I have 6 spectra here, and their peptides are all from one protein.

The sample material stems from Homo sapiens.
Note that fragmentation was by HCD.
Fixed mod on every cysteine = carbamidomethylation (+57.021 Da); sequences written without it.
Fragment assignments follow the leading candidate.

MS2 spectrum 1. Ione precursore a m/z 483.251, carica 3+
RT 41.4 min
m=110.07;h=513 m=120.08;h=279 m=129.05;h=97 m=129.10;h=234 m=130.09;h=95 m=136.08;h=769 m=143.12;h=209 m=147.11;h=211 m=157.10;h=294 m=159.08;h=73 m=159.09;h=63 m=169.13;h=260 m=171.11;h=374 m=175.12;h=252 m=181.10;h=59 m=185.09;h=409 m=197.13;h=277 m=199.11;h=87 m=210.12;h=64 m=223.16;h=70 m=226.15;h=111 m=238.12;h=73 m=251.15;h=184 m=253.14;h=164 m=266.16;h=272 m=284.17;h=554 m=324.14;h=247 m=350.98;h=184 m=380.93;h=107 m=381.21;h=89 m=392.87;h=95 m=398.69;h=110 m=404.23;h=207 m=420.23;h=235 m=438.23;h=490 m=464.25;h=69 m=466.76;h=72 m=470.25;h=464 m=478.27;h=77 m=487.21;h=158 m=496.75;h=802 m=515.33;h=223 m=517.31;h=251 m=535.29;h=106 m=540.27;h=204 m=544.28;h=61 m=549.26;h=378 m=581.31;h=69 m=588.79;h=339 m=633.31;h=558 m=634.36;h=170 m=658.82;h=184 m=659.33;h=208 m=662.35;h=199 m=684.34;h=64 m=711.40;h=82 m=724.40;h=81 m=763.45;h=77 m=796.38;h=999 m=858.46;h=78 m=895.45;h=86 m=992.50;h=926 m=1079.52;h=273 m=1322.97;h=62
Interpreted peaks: {"147.11": "y1+", "284.17": "y2+", "470.25": "y3+", "633.31": "y4+", "796.38": "y5+", "398.69": "y5++", "895.45": "y6+", "992.50": "y7+", "496.75": "y7++", "1079.52": "y8+", "540.27": "y8++", "588.79": "y9++", "392.87": "y9+++", "171.11": "b2+", "129.10": "y1-H2O+", "130.09": "y1-NH3+", "266.16": "y2-H2O+", "658.82": "y11-H2O++", "438.23": "b5-H2O+", "535.29": "b6-H2O+", "634.36": "b7-H2O+", "143.12": "a2+", "157.10": "internal-PS-CO", "159.08": "internal-GT", "169.13": "internal-PV-CO", "181.10": "internal-TP-H2O", "185.09": "internal-PS", "197.13": "internal-PV", "199.11": "internal-TP", "324.14": "internal-WH", "381.21": "internal-PSPV", "487.21": "internal-YWH", "544.28": "internal-PSPVY", "110.07": "Imm-H", "136.08": "Imm-Y", "159.09": "Imm-W", "659.33": "y11-H2O++ 13C"}
Putative peptide: LGTPSPVYYWHK, 99%

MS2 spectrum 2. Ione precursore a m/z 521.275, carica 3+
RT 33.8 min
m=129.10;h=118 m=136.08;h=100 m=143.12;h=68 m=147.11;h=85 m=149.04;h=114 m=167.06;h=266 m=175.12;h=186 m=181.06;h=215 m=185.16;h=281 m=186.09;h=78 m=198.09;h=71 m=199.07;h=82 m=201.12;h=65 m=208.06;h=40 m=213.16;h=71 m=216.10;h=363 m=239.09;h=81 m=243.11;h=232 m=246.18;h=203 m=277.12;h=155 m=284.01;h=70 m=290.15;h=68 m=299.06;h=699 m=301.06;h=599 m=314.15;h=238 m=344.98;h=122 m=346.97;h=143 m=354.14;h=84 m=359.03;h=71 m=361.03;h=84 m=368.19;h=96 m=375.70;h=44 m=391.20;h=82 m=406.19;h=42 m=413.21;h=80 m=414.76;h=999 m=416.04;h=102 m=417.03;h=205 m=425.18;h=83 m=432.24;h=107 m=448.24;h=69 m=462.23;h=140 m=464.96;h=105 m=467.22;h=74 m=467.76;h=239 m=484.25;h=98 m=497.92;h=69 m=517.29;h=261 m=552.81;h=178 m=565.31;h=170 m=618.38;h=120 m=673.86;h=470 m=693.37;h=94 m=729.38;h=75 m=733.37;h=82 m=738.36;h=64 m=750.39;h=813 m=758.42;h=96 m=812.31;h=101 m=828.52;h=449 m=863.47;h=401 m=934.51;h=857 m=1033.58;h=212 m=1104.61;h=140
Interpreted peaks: {"175.12": "y1+", "290.15": "y2+", "565.31": "y4+", "693.37": "y5+", "750.39": "y6+", "375.70": "y6++", "863.47": "y7+", "432.24": "y7++", "934.51": "y8+", "467.76": "y8++", "1033.58": "y9+", "517.29": "y9++", "1104.61": "y10+", "552.81": "y10++", "673.86": "y13++", "216.10": "b2+", "733.37": "y6-NH3+", "729.38": "y14-NH3++", "198.09": "b2-H2O+", "199.07": "b2-NH3+", "186.09": "internal-QG", "243.11": "internal-QGG", "314.15": "internal-GGQA", "391.20": "internal-FKD"}
Putative peptide: SQGGQAVAIGQFKDR, 99%

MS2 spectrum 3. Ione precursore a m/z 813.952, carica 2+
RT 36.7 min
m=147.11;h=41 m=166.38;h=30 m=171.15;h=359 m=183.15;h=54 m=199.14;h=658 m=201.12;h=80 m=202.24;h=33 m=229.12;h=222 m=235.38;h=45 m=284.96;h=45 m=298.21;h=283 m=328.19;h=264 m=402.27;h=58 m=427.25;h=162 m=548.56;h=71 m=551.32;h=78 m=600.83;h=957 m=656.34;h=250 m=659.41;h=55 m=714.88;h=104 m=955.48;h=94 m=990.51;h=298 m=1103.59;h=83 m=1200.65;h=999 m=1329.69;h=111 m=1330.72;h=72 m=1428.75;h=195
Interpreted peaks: {"147.11": "y1+", "402.27": "y4+", "659.41": "y6+", "990.51": "y9+", "1103.59": "y10+", "1200.65": "y11+", "600.83": "y11++", "1329.69": "y12+", "1428.75": "y13+", "714.88": "y13++", "199.14": "b2+", "298.21": "b3+", "427.25": "b4+", "656.34": "y12-H2O++", "171.15": "a2+", "201.12": "internal-LS", "229.12": "internal-VE", "328.19": "internal-VVE"}
Putative peptide: VVVEPLSEDEKGVVK, 99%

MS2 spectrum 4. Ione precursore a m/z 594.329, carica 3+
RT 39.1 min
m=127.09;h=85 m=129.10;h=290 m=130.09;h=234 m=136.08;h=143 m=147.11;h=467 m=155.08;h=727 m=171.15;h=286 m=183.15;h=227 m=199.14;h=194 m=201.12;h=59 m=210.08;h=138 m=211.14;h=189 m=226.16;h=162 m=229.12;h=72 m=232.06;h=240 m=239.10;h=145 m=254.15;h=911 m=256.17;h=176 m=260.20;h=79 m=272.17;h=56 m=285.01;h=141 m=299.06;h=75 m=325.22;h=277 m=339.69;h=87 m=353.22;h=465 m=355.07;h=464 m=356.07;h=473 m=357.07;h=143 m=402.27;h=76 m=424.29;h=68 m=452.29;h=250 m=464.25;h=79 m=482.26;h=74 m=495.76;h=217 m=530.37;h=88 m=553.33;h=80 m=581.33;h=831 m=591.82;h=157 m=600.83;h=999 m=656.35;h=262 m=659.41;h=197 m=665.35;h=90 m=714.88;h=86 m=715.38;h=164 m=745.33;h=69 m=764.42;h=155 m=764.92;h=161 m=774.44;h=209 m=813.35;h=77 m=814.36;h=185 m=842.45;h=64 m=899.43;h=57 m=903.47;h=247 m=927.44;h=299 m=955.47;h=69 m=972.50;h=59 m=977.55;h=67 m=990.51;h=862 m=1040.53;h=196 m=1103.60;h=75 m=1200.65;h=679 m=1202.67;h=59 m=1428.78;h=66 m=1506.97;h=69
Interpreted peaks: {"147.11": "y1+", "402.27": "y4+", "530.37": "y5+", "659.41": "y6+", "774.44": "y7+", "903.47": "y8+", "990.51": "y9+", "495.76": "y9++", "1103.60": "y10+", "1200.65": "y11+", "600.83": "y11++", "665.35": "y12++", "714.88": "y13++", "764.42": "y14++", "155.08": "b2+", "254.15": "b3+", "353.22": "b4+", "452.29": "b5+", "581.33": "b6+", "129.10": "y1-H2O+", "130.09": "y1-NH3+", "972.50": "y9-H2O+", "591.82": "y11-H2O++", "656.35": "y12-H2O++", "127.09": "a2+", "226.16": "a3+", "325.22": "a4+", "424.29": "a5+", "553.33": "a6+", "171.15": "internal-VV-CO", "183.15": "internal-PL-CO", "199.14": "internal-VV", "201.12": "internal-LS", "211.14": "internal-PL", "229.12": "internal-VE", "256.17": "internal-GVV", "764.92": "y14++ 13C"}
Putative peptide: PGVVVEPLSEDEKGVVK, 99%

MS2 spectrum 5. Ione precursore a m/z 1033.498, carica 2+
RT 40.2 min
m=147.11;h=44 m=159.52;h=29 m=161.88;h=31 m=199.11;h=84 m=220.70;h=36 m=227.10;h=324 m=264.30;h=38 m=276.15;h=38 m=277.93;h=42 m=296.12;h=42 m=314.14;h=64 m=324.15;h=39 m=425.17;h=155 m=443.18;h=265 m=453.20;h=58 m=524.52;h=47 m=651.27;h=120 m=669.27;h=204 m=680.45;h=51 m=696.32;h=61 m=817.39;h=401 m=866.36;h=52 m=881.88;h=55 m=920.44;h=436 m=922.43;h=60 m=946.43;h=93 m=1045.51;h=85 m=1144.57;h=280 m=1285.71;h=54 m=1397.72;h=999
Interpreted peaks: {"147.11": "y1+", "276.15": "y2+", "817.39": "y7+", "946.43": "y8+", "1045.51": "y9+", "1144.57": "y10+", "1397.72": "y13+", "920.44": "y17++", "227.10": "b2+", "324.15": "b3+", "453.20": "b4+", "669.27": "b6+", "199.11": "a2+", "296.12": "internal-PES-H2O", "314.14": "internal-PES", "443.18": "internal-EPES"}
Putative peptide: PEPESEPGVVVEPLSEDEK, 99%

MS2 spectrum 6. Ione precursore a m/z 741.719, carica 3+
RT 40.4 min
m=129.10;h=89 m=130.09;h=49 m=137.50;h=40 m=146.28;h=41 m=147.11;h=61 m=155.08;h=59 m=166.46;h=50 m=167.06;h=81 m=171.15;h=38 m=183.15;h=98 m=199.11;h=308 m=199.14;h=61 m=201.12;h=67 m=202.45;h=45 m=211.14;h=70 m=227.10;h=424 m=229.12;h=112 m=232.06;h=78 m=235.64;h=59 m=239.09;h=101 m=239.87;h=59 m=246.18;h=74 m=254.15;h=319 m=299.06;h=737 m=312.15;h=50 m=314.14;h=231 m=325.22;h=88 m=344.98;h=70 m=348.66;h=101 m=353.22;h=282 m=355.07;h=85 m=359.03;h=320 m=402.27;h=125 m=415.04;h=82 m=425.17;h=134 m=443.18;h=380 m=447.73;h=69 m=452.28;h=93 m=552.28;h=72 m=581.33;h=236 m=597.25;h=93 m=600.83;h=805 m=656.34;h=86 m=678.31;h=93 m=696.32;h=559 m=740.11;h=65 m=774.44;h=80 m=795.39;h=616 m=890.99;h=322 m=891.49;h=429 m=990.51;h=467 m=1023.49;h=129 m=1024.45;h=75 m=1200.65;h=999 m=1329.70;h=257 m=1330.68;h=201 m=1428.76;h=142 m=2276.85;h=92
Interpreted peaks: {"147.11": "y1+", "246.18": "y2+", "402.27": "y4+", "774.44": "y7+", "990.51": "y9+", "1200.65": "y11+", "600.83": "y11++", "1329.70": "y12+", "1428.76": "y13+", "890.99": "y17++", "227.10": "b2+", "314.14": "b3+", "443.18": "b4+", "597.25": "b6+", "696.32": "b7+", "795.39": "b8+", "1023.49": "b10+", "129.10": "y1-H2O+", "130.09": "y1-NH3+", "656.34": "y12-H2O++", "425.17": "b4-H2O+", "678.31": "b7-H2O+", "199.11": "a2+", "155.08": "internal-PG", "183.15": "internal-PL-CO", "199.14": "internal-VV", "201.12": "internal-LS", "211.14": "internal-PL", "229.12": "internal-VE", "254.15": "internal-PGV", "353.22": "internal-PGVV", "581.33": "internal-PGVVVE", "891.49": "y17++ 13C"}
Putative peptide: PESEPGVVVEPLSEDEKGVVK, 99%

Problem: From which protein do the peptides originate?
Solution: V-set and immunoglobulin domain-containing protein 1 (VSIG1, Q86XK7).

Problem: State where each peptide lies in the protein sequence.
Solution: SQGGQAVAIGQFKDR (75-89), LGTPSPVYYWHK (165-176), PEPESEPGVVVEPLSEDEK (364-382), PESEPGVVVEPLSEDEKGVVK (366-386), PGVVVEPLSEDEKGVVK (370-386), VVVEPLSEDEKGVVK (372-386).

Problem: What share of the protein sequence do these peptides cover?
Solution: 50 out of 387 residues (13%).